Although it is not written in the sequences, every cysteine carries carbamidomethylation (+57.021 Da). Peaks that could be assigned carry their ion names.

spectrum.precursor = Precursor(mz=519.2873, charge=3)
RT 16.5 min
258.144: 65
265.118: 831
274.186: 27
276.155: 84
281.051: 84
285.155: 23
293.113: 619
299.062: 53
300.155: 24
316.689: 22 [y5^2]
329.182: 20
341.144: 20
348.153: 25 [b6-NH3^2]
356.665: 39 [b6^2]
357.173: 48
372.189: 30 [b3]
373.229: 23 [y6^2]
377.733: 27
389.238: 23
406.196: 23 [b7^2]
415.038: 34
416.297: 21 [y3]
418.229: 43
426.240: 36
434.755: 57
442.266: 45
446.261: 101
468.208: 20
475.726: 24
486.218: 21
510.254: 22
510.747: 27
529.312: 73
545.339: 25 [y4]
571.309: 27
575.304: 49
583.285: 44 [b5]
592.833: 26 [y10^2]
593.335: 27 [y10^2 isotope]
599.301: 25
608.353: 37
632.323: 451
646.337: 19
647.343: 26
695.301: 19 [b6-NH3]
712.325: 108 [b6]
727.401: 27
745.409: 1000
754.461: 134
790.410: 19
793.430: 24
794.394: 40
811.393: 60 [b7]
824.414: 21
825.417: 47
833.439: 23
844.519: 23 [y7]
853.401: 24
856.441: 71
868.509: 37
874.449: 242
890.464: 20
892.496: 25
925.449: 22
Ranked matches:
1. KQDPNEVISEIKR, fairly high
Molecular formula: C66H114N20O23; Monoisotopic mass: 1554.8366 Da; Explained intensity: 10%; Bonds covered: 7 of 12; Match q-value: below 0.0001; Neutral mass: 1554.840 Da; Residues the ladder does not order: K1-D3, P4-N5, I11-R13
Likely also present: YELGEGIEK (2+), giving 276.155 (y2), 293.113 (b2), 389.238 (y3), 446.261 (y4), 575.304 (y5), 632.323 (y6), 745.409 (y7), 874.449 (y8)

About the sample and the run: Taxonomy: Myxococcus xanthus. Recorded for this sample: material: cells; treatment: biotin 100 µM and cephalexin 35 µg/ml; time: 4 h; medium: 1% CTT liquid medium; extract: streptavidin enrichment of biotinylated proteins, on-bead tryptic digest. The peptides come from proteins digested with trypsin. Spectra were acquired by HCD fragmentation; the instrument was Orbitrap Exploris 480.